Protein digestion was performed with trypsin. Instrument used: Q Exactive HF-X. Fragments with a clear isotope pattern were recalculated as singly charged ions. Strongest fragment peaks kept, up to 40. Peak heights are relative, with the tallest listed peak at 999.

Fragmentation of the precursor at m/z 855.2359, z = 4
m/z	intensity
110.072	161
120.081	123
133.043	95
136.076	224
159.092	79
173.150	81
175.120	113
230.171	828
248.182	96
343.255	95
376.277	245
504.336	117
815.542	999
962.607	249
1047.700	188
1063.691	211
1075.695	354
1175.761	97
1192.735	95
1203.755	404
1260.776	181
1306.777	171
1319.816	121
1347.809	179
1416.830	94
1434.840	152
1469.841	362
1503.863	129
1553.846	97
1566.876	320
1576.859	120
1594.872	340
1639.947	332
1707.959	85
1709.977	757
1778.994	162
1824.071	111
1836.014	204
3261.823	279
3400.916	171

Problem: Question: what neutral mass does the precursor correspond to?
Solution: 3416.914 Da = 4 × (m/z − 1.00728).

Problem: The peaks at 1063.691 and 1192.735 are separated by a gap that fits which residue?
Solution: The gap equals 129.044 and corresponds to glutamate (E), which has a residue mass of 129.043.

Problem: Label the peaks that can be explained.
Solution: immonium F at 120.08, immonium C(cam) at 133.04, immonium Y at 136.08, whole tag at 230.17, b1+ at 343.26, y1+ at 376.28, y2+ at 504.34, b3+ at 815.54, b4+ at 962.61, a5+ at 1047.70, y5+ at 1063.69, b5+ at 1075.70, a6+ at 1175.76, y6+ at 1192.74, b6+ at 1203.76, b7+ at 1260.78, y7+ at 1306.78, a8+ at 1319.82, b8+ at 1347.81, b9-H2O+ at 1416.83, b9+ at 1434.84, y8+ at 1469.84, a10+ at 1566.88, b10-H2O+ at 1576.86, b10+ at 1594.87, y10+ at 1639.95, b11+ at 1707.96, b12+ at 1778.99, y12+ at 1824.07, b13+ at 1836.01

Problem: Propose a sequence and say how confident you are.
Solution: [+229.1629]-IK[+229.1629]DFLQGSSC[+57.0215]IAGIYNETTK[+229.1629]QK[+229.1629]
Confidence in the match: near certain

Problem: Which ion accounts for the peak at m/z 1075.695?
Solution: The m/z 1075.695 peak is b5+, meaning the first 5 residues (IKDFL), charge 1+.

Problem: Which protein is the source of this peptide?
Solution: Desmoplakin (DSP, P15924), residues 2250 to 2271.

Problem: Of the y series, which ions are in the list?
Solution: y1, y2, y5, y6, y7, y8, y10 and y12.